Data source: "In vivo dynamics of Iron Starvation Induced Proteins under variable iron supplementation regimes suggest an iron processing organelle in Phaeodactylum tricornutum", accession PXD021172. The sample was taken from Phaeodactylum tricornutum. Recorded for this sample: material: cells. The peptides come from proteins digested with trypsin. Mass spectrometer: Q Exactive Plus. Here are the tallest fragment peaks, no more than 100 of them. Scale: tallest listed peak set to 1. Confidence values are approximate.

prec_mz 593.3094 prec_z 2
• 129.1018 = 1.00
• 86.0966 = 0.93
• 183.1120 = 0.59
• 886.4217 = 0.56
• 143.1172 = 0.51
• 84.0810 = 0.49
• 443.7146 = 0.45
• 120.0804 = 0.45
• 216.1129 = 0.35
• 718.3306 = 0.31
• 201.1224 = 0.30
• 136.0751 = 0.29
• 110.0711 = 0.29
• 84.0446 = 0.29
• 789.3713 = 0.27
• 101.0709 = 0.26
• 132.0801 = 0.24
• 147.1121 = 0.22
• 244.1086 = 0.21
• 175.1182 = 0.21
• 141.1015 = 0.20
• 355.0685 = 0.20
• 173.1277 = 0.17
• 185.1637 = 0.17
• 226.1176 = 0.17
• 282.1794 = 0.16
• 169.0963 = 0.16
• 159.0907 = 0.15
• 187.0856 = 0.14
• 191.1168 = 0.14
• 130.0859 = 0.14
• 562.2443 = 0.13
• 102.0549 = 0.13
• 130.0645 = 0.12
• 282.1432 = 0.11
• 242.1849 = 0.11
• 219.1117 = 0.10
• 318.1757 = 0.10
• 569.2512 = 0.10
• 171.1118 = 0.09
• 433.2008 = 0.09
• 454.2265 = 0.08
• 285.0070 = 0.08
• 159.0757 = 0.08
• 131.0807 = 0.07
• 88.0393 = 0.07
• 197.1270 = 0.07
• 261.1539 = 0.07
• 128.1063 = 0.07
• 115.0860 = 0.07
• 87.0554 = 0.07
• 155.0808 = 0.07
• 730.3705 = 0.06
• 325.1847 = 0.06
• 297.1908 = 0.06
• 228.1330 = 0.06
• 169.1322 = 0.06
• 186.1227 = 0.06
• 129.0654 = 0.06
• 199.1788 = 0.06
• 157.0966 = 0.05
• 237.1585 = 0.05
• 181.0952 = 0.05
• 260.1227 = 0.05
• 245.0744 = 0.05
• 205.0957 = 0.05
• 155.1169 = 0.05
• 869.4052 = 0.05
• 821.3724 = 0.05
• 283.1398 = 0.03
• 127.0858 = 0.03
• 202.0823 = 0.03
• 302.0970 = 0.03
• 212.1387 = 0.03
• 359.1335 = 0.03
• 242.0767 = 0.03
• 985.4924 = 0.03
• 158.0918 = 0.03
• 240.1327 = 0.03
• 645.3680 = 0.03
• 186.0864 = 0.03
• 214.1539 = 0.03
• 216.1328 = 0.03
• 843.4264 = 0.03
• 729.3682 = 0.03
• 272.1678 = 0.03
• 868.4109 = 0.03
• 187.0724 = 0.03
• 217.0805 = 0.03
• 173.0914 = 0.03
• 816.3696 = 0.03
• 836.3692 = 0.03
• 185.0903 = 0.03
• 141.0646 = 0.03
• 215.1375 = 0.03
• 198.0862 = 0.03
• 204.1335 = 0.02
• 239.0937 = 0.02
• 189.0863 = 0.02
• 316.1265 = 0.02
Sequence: VTVPAGVEDGNK
Probability: 0.99
Mods: none; Chemical formula: C50H84N14O19; Calculated mass: 1184.6037 Da; Intensity explained: 45%; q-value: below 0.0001; From protein: Molecular chaperone DnaJ (PTTT1_LOCUS7424, A0A8J9S3G5); Position in protein: 298-309; Organism: Phaeodactylum tricornutum; Observed mass: 1184.604 Da; Residues whose order the peaks leave open: V1-T2, G6-V7
Peak labels: 84.0446 (Imm-E-H2O); 84.0810 (Imm-K-NH3); 87.0554 (Imm-N); 88.0393 (Imm-D); 102.0549 (Imm-E); 129.1018 (y1-H2O); 130.0859 (y1-NH3); 147.1121 (y1); 173.1277 (a2); 183.1120 (b2-H2O); 201.1224 (b2); 226.1176 (internal-PAG); 228.1330 (internal-AGV); 261.1539 (y2); 282.1794 (b3-H2O); 302.0970 (internal-EDG); 318.1757 (y3); 325.1847 (internal-VPAG); 433.2008 (y4); 443.7146 (y9++); 454.2265 (internal-PAGVE); 562.2443 (y5); 569.2512 (internal-PAGVED); 718.3306 (y7); 789.3713 (y8); 868.4109 (y9-H2O); 886.4217 (y9); 985.4924 (y10)